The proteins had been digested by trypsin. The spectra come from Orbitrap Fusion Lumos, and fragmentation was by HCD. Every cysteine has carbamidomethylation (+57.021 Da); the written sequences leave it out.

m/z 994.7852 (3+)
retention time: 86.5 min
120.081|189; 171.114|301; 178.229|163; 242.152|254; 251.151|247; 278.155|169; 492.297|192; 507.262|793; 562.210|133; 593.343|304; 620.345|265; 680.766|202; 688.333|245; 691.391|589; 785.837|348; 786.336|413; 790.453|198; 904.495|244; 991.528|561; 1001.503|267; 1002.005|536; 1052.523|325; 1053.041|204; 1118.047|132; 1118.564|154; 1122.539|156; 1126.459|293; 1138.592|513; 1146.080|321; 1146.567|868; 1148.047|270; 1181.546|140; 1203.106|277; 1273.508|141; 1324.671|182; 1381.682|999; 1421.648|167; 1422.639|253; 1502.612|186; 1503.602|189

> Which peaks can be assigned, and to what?
F immonium 120.081
b2 171.114
b3 242.152
y2 278.155
y4 507.262
y5 620.345
b7 688.333
y6 691.391
y7 790.453
y8 904.495
y9 991.528
b10 1126.459
y10 1138.592
y12 1324.671
y13 1381.682
b13 1502.612
b13 iso1 1503.602

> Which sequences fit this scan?
VAAPEGYDCYFDNVGGEFSNVAITQMK
Assignment confidence: 99%
Other candidates: none

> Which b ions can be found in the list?
b2, b3, b7, b10 and b13.

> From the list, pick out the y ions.
y2, y4, y5, y6, y7, y8, y9, y10, y12 and y13.

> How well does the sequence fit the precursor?
Using the theoretical m/z of 994.7810, one obtains an error of +4.2 ppm.